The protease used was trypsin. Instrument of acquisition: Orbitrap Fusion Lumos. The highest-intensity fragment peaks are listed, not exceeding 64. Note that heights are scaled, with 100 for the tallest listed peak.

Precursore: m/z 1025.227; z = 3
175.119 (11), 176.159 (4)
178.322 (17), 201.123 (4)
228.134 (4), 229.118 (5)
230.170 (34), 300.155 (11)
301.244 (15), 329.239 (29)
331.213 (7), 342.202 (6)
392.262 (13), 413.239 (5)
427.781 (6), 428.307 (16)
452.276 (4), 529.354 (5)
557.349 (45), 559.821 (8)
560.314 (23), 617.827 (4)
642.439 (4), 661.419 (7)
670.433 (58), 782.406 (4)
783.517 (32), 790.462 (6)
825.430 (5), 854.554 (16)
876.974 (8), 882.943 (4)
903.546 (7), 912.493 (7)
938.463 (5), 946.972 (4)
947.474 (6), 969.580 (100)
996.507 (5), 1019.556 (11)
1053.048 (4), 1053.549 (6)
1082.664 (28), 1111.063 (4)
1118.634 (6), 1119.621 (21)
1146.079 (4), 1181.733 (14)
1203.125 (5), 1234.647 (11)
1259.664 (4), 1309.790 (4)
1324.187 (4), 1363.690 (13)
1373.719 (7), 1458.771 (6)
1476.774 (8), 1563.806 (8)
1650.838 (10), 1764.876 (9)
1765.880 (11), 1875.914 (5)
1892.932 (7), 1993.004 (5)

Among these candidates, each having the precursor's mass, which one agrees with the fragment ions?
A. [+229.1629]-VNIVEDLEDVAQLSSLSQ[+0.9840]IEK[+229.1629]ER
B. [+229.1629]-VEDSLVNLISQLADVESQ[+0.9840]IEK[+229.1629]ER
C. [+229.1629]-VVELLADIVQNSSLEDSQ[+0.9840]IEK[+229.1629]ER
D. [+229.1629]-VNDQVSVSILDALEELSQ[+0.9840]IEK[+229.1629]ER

The answer is C. How many b and y ions match? 10 for A, 9 for B, 32 for C and 9 for D.

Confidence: 95%
Ion assignments: 969.58 -> b7 | 670.43 -> b4 | 557.35 -> b3 | 230.17 -> intact tag | 783.52 -> b5 | 329.24 -> b1 | 1082.66 -> b8 | 560.31 -> y7(2+) | 1119.62 -> y7 | 428.31 -> b2 | 854.55 -> b6 | 301.24 -> a1 | 1181.73 -> b9 | 1363.69 -> y9 | 1234.65 -> y8 | 1765.88 -> y13 13C | 175.12 -> y1 | 1019.56 -> p-NH3(3+) | 300.16 -> internal-LAD | 1650.84 -> y12 | 1764.88 -> y13 | 1563.81 -> y11 | 1476.77 -> y10 | 331.21 -> y3(2+) | 661.42 -> y3 | 1892.93 -> y14 | 903.55 -> y5 | 1458.77 -> y10-H2O | 1053.55 -> y16(2+) 13C | 790.46 -> y4 | 342.20 -> internal-VEL | 947.47 -> y14(2+) 13C | 996.51 -> y15(2+) | 1875.91 -> y14-NH3 | 229.12 -> internal-VE | 529.35 -> a3 | 413.24 -> internal-LLAD | 938.46 -> y14-NH3(2+) | 452.28 -> y5(2+) | 617.83 -> y8(2+) | 946.97 -> y14(2+) | 1053.05 -> y16(2+) | 642.44 -> a4 | 782.41 -> y11(2+) | 1146.08 -> y18(2+) | 201.12 -> internal-SL | 228.13 -> internal-VQ | 882.94 -> y13(2+) | 1309.79 -> b10